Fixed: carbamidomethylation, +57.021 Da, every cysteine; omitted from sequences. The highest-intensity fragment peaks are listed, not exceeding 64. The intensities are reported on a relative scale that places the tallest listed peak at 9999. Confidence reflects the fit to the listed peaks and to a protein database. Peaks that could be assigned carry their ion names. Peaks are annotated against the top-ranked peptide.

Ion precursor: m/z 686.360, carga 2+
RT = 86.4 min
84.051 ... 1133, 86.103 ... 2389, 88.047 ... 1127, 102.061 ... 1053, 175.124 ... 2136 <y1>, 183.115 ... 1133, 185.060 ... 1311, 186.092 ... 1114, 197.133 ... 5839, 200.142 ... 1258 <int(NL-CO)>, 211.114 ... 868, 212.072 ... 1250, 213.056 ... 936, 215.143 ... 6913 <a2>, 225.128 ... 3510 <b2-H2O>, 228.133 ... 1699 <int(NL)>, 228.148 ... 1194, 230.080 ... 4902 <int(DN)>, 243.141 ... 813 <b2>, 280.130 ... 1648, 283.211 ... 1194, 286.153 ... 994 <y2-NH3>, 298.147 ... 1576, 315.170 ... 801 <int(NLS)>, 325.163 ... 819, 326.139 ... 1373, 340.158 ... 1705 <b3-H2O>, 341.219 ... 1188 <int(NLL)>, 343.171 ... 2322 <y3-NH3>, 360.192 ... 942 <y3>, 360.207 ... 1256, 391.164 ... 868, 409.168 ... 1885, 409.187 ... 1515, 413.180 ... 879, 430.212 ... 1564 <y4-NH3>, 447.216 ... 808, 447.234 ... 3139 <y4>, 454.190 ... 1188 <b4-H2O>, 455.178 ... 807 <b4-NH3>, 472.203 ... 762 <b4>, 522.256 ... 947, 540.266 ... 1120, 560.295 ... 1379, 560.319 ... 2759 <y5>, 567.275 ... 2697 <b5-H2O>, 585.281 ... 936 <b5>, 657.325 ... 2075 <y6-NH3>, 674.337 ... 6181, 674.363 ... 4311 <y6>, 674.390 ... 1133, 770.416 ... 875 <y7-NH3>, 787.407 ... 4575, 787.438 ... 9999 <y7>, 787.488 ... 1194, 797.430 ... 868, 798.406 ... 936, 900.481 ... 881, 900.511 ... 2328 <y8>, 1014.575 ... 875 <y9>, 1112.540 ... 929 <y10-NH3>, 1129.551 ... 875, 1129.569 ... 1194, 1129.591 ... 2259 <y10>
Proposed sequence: EIDNLLNLSGQR (0.99)
Calculated mass: 1370.7154 Da
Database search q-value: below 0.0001
Observed mass: 1370.705 Da
Residues whose order the peaks leave open: E1-I2, G10-Q11

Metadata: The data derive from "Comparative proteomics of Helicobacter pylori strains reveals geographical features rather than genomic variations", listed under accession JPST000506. Protein digestion was performed with trypsin.